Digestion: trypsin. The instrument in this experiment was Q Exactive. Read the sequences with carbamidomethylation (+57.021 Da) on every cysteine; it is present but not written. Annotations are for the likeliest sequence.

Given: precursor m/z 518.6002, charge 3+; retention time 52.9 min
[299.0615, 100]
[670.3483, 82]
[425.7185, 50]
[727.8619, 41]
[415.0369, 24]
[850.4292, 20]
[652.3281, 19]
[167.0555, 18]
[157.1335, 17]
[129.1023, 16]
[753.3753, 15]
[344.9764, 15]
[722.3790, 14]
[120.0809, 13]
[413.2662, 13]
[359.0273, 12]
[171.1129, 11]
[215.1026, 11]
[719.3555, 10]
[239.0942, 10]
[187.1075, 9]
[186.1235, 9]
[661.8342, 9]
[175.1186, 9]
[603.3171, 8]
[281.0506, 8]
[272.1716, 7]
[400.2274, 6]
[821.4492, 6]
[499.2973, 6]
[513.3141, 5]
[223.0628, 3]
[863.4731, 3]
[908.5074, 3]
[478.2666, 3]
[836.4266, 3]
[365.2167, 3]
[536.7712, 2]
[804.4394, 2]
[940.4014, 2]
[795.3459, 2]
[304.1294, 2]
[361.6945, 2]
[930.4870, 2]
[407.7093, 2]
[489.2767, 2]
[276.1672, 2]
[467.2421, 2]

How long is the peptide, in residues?
Residue count: 13.

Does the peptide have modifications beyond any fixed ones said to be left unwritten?
No modifications to list.

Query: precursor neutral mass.
1552.779 Da [(m/z − 1.00728) × 3].

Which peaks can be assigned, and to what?
y1 (175.1186), y2 (272.1716), y3 (400.2274), y4 (513.3141), y8 2+ (536.7712), y11 2+ (670.3483), y12 2+ (727.8619), b2 (215.1026), y11-NH3 2+ (661.8342), y12-NH3 2+ (719.3555), a2 (187.1075)

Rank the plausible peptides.
VDGPLRCDQLQPR (confidence 99%)

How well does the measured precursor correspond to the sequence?
We calculate m/z 518.5999, so the error is +0.5 ppm.

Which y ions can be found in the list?
y1, y2, y3, y4, y8, y11 and y12.

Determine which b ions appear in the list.
b2.